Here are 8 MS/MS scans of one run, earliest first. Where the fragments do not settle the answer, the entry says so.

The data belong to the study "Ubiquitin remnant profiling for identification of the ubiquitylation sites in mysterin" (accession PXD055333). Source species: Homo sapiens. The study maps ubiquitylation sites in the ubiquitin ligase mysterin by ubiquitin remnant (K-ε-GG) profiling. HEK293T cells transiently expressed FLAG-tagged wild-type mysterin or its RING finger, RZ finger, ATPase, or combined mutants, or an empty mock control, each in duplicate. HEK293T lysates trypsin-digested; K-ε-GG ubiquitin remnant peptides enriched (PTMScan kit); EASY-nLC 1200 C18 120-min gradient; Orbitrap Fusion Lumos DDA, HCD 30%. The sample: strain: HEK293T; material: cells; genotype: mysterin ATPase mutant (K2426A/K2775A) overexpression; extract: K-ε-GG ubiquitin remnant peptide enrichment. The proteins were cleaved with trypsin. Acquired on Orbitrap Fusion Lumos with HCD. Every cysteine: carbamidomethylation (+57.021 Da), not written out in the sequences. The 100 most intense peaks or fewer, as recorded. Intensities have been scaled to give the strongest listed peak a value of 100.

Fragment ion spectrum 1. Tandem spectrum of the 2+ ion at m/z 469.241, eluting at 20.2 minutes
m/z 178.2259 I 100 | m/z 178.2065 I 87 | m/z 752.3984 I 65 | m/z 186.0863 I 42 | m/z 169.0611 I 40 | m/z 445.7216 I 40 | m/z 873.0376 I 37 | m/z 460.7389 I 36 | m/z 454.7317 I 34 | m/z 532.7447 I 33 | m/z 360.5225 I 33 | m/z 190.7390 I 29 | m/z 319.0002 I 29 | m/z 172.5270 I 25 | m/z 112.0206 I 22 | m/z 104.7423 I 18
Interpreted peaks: 752.3984 = y5, 186.0863 = b2, 169.0611 = b2-NH3
Candidate: GQESFK(gg)K (doubtful, 30%); GQESFKK(gg) (doubtful, 30%)
The site of the modification is ambiguous.

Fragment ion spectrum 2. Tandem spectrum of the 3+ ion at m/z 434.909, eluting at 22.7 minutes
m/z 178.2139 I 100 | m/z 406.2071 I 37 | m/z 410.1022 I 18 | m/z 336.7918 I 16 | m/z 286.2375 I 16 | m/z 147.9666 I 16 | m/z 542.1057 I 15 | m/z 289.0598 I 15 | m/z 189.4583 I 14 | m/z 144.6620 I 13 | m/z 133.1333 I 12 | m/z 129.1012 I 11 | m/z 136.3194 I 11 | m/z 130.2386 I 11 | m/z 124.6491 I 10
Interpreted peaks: 406.2071 = y4
Candidate: KK(gg)QEGIVGSSR (doubtful, 35%); K(gg)KQEGIVGSSR (doubtful, 25%)
The site of the modification is ambiguous.

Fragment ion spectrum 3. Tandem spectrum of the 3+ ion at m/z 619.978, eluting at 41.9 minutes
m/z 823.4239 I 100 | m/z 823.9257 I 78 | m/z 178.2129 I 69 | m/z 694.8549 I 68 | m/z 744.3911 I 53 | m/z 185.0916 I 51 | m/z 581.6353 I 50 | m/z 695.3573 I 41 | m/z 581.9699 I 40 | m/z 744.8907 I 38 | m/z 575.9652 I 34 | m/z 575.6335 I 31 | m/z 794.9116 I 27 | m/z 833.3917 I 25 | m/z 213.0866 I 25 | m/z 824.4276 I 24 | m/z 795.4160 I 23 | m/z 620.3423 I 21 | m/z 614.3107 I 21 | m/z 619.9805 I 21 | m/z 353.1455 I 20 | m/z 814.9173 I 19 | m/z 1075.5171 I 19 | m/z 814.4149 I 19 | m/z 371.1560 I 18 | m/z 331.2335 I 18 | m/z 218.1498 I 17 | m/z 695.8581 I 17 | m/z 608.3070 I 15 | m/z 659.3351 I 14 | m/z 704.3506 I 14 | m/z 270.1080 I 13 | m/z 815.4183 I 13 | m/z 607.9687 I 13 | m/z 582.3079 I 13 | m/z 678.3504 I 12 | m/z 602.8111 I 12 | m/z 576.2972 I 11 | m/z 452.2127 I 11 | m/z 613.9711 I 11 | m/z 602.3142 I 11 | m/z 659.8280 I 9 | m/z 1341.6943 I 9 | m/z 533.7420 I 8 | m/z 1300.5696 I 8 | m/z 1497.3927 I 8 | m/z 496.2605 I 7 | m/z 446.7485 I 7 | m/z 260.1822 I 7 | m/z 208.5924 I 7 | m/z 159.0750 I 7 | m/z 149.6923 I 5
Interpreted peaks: 218.1498 = y2, 331.2335 = y3, 704.3506 = y6, 833.3917 = y7, 1075.5171 = y8, 602.3142 = y9++, 659.3351 = y10++, 694.8549 = y11++, 744.3911 = y12++, 794.9116 = y13++, 823.4239 = y14++, 581.6353 = y15+++, 213.0866 = b2, 270.1080 = b3, 371.1560 = b4, 814.4149 = y14-H2O++, 353.1455 = b4-H2O, 452.2127 = b5-H2O, 185.0916 = a2, 613.9711 = prec-H2O+++, 619.9805 = prec+++, 159.0750 = internal GT, 581.9699 = y15+++ 13C, 582.3079 = y15+++ 13C2, 602.8111 = y9++ 13C, 614.3107 = prec-H2O+++ 13C, 695.3573 = y11++ 13C, 695.8581 = y11++ 13C2, 744.8907 = y12++ 13C, 795.4160 = y13++ 13C, 814.9173 = y14-H2O++ 13C, 815.4183 = y14-H2O++ 13C2, 823.9257 = y14++ 13C, 824.4276 = y14++ 13C2
Candidate: DPGTVANKK(gg)EEEDLAK (fairly confident, 85%); DPGTVANK(gg)KEEEDLAK (doubtful, 15%)
The site of the modification is ambiguous.

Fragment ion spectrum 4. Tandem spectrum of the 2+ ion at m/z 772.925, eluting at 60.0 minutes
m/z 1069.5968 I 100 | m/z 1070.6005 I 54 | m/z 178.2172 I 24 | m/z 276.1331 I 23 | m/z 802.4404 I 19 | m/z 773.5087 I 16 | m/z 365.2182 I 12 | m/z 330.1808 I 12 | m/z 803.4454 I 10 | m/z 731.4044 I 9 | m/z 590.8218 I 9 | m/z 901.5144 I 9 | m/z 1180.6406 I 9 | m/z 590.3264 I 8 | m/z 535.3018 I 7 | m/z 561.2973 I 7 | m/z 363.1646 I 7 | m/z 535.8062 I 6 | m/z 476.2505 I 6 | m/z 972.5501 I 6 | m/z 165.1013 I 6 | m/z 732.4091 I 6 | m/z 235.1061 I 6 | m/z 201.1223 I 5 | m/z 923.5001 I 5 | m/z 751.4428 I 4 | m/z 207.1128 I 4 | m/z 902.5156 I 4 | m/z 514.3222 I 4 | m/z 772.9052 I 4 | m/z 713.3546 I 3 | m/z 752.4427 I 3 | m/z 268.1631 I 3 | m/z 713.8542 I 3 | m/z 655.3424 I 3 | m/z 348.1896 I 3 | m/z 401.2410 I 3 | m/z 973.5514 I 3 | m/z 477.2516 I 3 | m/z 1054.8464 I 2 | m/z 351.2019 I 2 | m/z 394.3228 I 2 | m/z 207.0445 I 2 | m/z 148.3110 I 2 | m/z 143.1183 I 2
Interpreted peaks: 561.2973 = y4, 731.4044 = y6, 802.4404 = y7, 901.5144 = y8, 972.5501 = y9, 1069.5968 = y10, 535.3018 = y10++, 201.1223 = b2, 348.1896 = b3, 476.2505 = b4, 1180.6406 = y11-NH3, 590.3264 = y11-H2O++, 590.8218 = y11-NH3++, 330.1808 = b3-H2O, 207.1128 = internal SF-CO, 235.1061 = internal SF, 268.1631 = internal PAV, 276.1331 = internal FQ, 363.1646 = internal SFQ, 477.2516 = b4 13C, 535.8062 = y10++ 13C, 732.4091 = y6 13C, 803.4454 = y7 13C, 902.5156 = y8 13C, 973.5514 = y9 13C, 1070.6005 = y10 13C
Candidate: ISFQPAVAGIK(gg)GDK (fairly confident, 90%); ISFQPAVAGIKGDK(gg) (doubtful, 5%)
The site of the modification is ambiguous.

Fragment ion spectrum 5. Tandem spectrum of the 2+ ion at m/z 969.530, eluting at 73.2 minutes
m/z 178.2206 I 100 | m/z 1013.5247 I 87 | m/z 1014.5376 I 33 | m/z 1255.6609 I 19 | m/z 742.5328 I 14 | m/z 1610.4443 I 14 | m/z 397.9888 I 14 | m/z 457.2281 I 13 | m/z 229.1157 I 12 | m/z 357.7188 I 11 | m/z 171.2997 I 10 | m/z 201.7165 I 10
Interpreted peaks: 1013.5247 = y9, 1255.6609 = y10, 229.1157 = b2, 457.2281 = b4
Candidate: EVIDLLK(gg)PDQVEGIQK (fairly confident, 90%)

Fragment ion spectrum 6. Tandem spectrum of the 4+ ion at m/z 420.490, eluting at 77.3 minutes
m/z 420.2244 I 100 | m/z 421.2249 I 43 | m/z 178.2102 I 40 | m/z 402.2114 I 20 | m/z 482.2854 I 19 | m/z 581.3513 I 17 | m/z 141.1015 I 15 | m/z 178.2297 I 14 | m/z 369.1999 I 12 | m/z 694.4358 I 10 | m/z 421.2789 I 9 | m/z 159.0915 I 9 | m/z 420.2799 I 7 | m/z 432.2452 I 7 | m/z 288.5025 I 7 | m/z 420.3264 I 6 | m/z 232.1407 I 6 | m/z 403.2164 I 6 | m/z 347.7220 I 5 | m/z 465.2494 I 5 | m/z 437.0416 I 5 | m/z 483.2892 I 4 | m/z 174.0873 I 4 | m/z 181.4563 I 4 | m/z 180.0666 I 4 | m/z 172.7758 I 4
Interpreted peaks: 232.1407 = y2, 369.1999 = y3, 482.2854 = y4, 581.3513 = y5, 694.4358 = y6, 347.7220 = y6++, 432.2452 = y7-NH3++, 174.0873 = a2, 159.0915 = imm(W), 483.2892 = y4 13C
Candidate: NSLK(gg)ELWLVIHGR (fairly confident, 90%)

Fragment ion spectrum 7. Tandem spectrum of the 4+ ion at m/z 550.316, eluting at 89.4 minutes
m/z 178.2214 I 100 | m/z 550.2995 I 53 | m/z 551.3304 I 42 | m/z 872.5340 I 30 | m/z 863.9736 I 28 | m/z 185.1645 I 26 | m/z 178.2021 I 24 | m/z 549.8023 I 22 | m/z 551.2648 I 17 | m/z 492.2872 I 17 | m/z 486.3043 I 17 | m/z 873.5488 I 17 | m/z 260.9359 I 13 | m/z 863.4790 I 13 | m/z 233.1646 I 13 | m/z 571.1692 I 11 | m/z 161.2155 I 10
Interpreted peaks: 872.5340 = y7, 486.3043 = y8++, 863.9736 = b15++
Candidate: NNEVKNALSRTVSK(gg)ALALR (tentative, 55%)

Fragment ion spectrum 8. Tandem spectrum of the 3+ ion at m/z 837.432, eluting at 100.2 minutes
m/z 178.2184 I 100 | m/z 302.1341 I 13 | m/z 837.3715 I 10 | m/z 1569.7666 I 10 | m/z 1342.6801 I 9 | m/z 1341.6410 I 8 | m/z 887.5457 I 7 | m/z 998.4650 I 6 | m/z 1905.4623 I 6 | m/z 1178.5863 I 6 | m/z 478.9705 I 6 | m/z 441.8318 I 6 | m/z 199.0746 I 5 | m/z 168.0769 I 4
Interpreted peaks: 1178.5863 = y9, 1341.6410 = y10, 1569.7666 = y12, 302.1341 = b3
Candidate: SDVLLGTAALDIYETLK(gg)SNNMK (tentative, 55%)